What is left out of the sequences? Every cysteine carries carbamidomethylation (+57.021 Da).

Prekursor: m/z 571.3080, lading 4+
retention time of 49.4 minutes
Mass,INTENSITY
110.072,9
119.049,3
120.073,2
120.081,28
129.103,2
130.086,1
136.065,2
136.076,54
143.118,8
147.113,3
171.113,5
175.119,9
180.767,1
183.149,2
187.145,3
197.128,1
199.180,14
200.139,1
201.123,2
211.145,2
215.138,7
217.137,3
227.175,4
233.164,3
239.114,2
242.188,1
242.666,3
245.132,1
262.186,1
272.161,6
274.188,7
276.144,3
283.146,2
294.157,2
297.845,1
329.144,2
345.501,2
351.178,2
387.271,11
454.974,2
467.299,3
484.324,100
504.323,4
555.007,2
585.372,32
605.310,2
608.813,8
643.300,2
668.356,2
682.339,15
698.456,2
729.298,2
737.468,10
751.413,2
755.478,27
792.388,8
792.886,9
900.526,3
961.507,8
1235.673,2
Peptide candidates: {"GVHGSSLLHEAQFYGLTPLVR as its M+1 isotope": "90%"}
Modifications: none
Molecular formula: C104H161N29O29
Calculated monoisotopic mass: 2280.2015 Da
Share of listed intensity explained: 88%
Protein: SH3KBP1-binding protein 1 (SHKBP1, Q8TBC3)
Location: 88-108
Species: Homo sapiens
Order not fixed by the main ion series: G1-H3, S5-L8, H9-Q12
Annotation:
175.12 → y1
274.19 → y2
387.27 → y3
484.32 → y4
242.67 → y4(2+)
585.37 → y5
698.46 → y6
755.48 → y7
294.16 → b3
351.18 → b4
751.41 → b8
608.81 → b12(2+)
682.34 → b13(2+)
792.39 → b15(2+)
467.30 → y4-17
737.47 → y7-18
900.53 → y8-18
276.14 → b3-18
129.10 → a2
143.12 → internal GL-28
171.11 → internal GL
183.15 → internal PL-28
187.15 → internal LT-28
197.13 → internal LT-18
199.18 → internal LL-28
201.12 → internal SL
211.15 → internal PL
215.14 → internal LT
227.18 → internal LL
272.16 → internal GLT
329.14 → internal EAQ
110.07 → immonium H
120.08 → immonium F
136.08 → immonium Y
792.89 → b15(2+) M+1

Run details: Species: Homo sapiens. The protease used was trypsin. The fragmentation method was HCD.